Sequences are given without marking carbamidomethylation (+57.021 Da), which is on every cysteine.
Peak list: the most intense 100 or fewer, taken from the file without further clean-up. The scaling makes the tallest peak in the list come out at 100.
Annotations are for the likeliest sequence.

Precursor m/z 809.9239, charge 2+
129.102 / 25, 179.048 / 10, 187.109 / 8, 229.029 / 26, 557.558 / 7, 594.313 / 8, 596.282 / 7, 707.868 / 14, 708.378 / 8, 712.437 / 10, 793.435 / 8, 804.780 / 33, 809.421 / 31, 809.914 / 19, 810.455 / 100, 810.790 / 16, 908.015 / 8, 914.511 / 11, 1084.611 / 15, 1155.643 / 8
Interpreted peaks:
mz,ion
712.437,b(7)
914.511,b(9)
1084.611,b(11)
1155.643,b(12)
707.868,b(15)(2+)
187.109,y(2)-H2O
Sequences that fit:
1) KKADIGVAMGIAGSDVS, 0.90
PTMs: none
Monoisotopic mass: 1617.8396 Da
Precursor mass error: -3.9 ppm
Matched intensity: 18%
Cleavages seen: 5 of 16
Precursor neutral mass: 1617.833 Da

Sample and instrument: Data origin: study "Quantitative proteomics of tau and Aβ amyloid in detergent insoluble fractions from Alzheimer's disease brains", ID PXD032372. Species sampled: Homo sapiens. Proteolysis: Lys-N. For these measurements the instrument was Orbitrap Eclipse and fragmentation was done by HCD.